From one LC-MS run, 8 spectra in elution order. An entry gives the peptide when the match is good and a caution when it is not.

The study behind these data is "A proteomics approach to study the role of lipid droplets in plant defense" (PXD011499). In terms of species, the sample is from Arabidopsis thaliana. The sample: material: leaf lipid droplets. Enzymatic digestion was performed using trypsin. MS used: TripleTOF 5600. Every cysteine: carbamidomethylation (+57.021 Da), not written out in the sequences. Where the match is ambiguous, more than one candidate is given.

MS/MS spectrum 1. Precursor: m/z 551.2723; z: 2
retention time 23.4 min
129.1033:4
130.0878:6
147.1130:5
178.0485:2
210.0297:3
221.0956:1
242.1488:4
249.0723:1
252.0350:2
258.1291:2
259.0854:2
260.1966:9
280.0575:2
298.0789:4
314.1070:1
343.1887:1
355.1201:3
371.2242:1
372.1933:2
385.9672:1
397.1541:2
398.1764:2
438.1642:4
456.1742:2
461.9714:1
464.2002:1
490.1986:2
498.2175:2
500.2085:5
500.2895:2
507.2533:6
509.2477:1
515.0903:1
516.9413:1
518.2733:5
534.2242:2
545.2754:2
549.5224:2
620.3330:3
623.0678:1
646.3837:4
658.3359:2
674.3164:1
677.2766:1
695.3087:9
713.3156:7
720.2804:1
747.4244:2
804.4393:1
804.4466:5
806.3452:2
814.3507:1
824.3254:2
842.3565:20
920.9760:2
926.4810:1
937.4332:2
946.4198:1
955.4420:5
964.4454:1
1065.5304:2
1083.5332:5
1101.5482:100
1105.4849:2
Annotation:
147.11 y1+ +K
260.20 y2+ +I
518.27 y4+ +EE
646.38 y5+ +K
747.42 y6+ +T
804.45 y7+ +G
355.12 b4+
456.17 b5+ +T
713.32 b7+ +KE
842.36 b8+ +E
955.44 b9+ +I
129.10 y1-H2O+
130.09 y1-NH3+
371.22 y3-H2O+
438.16 b5-H2O+
695.31 b7-H2O+
937.43 b9-H2O+
1101.55 precursor+
Ranked matches:
#1 (pyro)-QGEGTKEEIK | fairly confident
PTMs: cyclisation to pyroglutamate on the N-terminus
Molecular formula: C46H76N12O19
Intensity explained: 67%

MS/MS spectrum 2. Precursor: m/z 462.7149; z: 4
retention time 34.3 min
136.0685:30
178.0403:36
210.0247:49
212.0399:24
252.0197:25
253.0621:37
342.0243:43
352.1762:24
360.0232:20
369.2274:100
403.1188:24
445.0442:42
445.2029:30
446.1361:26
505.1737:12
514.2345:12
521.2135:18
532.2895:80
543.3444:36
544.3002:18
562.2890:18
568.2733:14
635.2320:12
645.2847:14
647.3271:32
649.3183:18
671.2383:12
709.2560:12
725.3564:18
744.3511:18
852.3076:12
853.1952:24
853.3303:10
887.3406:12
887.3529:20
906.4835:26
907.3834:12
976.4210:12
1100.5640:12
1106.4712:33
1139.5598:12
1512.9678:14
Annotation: no ion series assigned
Ranked matches: unidentified

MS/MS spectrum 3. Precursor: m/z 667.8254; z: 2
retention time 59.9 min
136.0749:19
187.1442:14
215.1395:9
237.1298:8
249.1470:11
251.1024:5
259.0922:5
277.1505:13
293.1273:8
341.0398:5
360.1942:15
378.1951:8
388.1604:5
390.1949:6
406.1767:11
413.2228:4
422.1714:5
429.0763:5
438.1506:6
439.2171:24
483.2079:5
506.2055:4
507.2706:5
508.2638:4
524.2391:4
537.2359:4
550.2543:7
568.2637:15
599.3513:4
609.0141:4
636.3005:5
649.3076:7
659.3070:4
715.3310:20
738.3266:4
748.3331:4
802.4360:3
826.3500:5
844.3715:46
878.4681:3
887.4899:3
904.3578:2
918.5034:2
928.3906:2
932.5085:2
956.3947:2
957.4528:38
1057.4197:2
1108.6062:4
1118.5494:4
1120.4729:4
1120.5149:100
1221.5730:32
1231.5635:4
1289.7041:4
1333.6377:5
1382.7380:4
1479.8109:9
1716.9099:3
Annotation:
439.22 y3+ +YEK
568.26 y4+ +E
715.33 y5+ +F
844.37 y6+ +E
957.45 y7+ +L
1120.51 y8+ +Y
1221.57 y9+ +T
215.14 b2+ +IT
378.20 b3+ +Y
550.25 y4-H2O+
826.35 y6-H2O+
360.19 b3-H2O+
187.14 a2+
659.31 precursor-NH3++
136.07 imm(Y)
Ranked matches:
#1 ITYLEFEYEK | tentative
#2 ITYIEFEYEK | tentative
Leucine and isoleucine cannot be told apart here.

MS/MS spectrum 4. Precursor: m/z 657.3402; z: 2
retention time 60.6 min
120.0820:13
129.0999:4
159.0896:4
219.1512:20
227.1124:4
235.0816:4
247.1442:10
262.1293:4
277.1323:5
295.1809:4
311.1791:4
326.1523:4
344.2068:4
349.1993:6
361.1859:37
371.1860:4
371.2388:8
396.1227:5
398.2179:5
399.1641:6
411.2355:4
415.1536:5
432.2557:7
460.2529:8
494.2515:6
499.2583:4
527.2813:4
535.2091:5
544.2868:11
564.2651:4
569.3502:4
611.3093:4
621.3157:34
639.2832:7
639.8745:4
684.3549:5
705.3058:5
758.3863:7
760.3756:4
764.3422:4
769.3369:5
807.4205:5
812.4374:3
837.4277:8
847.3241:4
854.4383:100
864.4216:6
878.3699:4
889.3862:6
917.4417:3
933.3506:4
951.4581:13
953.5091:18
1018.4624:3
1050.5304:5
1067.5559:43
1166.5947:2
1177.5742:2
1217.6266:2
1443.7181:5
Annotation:
544.29 y4+
854.44 y7+ +PVN
953.51 y8+ +V
1067.56 y9+ +N
247.14 b2+ +FV
361.19 b3+ +N
460.25 b4+ +V
837.43 y7-NH3+
1050.53 y9-NH3+
219.15 a2+
120.08 imm(F)
Ranked matches:
#1 FVNVPVNSFYK | fairly confident
PTMs: none
Molecular formula: C64H92N14O16
Intensity explained: 51%

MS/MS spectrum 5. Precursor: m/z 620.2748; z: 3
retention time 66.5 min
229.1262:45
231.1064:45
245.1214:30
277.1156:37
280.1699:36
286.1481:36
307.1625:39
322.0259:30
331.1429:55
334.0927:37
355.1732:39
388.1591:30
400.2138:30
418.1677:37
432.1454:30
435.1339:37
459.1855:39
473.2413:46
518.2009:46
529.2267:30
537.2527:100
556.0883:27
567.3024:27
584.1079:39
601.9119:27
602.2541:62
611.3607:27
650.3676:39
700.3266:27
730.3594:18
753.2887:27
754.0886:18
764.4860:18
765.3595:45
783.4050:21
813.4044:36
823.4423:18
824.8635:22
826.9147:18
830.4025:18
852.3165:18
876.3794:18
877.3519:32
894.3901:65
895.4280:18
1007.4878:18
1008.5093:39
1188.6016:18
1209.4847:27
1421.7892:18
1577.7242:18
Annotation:
537.25 y4+
765.36 y6+ +DI
894.39 y7+ +E
1007.49 y8+ +L
277.12 b2+ +EF
753.29 b6+
1209.48 b10+
286.15 y2-NH3+
830.40 y7-CH4SO+
876.38 y7-H2O+
459.19 b4-H2O+
Ranked matches:
#1 EFAEEM(ox)VLEDISM(ox)QR | confident
PTMs: oxidation on M6 and oxidation on M13
Molecular formula: C77H123N19O30S2
Intensity explained: 26%
From protein: V-type proton ATPase subunit D (VHA-D, Q9XGM1)
Organism: Arabidopsis thaliana

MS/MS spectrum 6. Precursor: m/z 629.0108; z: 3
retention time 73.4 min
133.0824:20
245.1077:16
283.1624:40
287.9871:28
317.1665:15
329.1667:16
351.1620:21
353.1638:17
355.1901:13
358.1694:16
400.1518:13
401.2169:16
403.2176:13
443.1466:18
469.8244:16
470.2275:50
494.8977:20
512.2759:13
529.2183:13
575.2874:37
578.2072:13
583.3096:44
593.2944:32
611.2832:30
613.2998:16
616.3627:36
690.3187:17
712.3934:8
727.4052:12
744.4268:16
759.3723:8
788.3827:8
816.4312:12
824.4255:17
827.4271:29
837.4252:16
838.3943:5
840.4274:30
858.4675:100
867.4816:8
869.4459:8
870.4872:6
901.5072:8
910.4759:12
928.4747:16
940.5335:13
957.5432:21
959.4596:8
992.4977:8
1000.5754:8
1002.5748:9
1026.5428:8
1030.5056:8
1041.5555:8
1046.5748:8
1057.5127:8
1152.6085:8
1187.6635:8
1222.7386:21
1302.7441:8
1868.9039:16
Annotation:
616.36 y5+
744.43 y6+ +Q
858.47 y7+ +N
957.54 y8+ +V
470.23 b5+
583.31 b6+ +L
827.43 b8+ +PF
928.47 b9+ +T
727.41 y6-NH3+
1041.56 y9-NH3+
1187.66 y10-H2O+
910.48 b9-H2O+
Ranked matches:
#1 DPSAVLPFTVNQELQVK | fairly confident
PTMs: none
Molecular formula: C85H137N21O27
Intensity explained: 32%

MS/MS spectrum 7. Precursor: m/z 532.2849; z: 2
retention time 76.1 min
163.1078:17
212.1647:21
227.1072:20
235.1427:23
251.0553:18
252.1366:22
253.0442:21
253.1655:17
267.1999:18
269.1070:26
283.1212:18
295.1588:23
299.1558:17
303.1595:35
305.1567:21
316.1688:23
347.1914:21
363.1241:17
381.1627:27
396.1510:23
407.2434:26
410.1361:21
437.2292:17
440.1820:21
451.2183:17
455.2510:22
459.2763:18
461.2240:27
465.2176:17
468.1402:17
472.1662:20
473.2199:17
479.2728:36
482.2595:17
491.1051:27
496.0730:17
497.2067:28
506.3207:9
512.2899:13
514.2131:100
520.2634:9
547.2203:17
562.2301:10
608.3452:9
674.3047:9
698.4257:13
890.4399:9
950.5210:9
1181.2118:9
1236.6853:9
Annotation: no ion series assigned
Ranked matches: unidentified

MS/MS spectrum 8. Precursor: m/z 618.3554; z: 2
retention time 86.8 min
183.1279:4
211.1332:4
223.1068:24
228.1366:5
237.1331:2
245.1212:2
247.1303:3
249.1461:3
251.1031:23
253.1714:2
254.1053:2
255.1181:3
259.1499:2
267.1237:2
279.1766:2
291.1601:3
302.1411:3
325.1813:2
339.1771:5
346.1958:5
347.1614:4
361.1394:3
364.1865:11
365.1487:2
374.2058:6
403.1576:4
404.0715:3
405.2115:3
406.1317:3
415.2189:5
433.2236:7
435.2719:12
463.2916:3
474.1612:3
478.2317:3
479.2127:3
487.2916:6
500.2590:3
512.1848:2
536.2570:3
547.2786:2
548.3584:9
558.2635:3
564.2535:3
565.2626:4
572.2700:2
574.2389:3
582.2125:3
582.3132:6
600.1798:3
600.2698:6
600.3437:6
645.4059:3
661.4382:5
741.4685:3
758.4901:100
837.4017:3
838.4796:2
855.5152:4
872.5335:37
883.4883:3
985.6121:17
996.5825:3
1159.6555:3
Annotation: no ion series assigned
Ranked matches: not identified